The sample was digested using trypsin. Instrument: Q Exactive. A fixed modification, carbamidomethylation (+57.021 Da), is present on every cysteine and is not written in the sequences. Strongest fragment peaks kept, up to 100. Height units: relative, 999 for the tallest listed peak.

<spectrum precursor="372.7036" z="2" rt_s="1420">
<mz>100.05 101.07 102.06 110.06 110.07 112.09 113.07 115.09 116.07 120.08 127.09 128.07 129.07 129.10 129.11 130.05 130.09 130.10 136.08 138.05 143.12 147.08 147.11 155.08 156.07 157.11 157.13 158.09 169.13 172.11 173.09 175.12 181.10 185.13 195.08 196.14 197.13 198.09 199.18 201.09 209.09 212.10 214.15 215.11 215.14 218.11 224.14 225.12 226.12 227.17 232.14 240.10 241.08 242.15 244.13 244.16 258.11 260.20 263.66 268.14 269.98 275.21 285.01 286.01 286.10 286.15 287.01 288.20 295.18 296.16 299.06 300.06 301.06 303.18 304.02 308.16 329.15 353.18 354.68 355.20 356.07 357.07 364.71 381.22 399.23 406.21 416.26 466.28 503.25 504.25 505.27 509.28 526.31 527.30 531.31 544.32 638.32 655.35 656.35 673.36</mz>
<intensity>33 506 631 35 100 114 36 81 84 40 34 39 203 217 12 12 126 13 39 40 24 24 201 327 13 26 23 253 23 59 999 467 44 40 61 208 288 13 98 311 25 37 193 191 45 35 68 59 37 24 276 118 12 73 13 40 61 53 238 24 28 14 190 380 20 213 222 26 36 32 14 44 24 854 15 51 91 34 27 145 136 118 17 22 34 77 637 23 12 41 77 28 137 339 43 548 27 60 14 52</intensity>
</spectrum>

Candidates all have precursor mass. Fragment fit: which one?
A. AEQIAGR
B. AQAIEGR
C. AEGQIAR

AEQIAGR, choice A.

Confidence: 99%
Fragment annotation: 101.07 is immonium Q, 102.06 is immonium E, 112.09 is immonium R-NH3, 129.07 is int AG, 129.11 is immonium R, 157.11 is y1-H2O, 157.13 is int IA-CO, 158.09 is y1-NH3, 173.09 is a2, 175.12 is y1, 185.13 is int IA, 201.09 is b2, 214.15 is int QI-CO, 215.11 is y2-NH3, 232.14 is y2, 240.10 is int EQ-H2O, 242.15 is int QI, 258.11 is int EQ, 286.15 is y3-NH3, 303.18 is y3, 329.15 is b3, 399.23 is y4-NH3, 416.26 is y4, 527.30 is y5-NH3, 544.32 is y5, 655.35 is y6-H2O, 673.36 is y6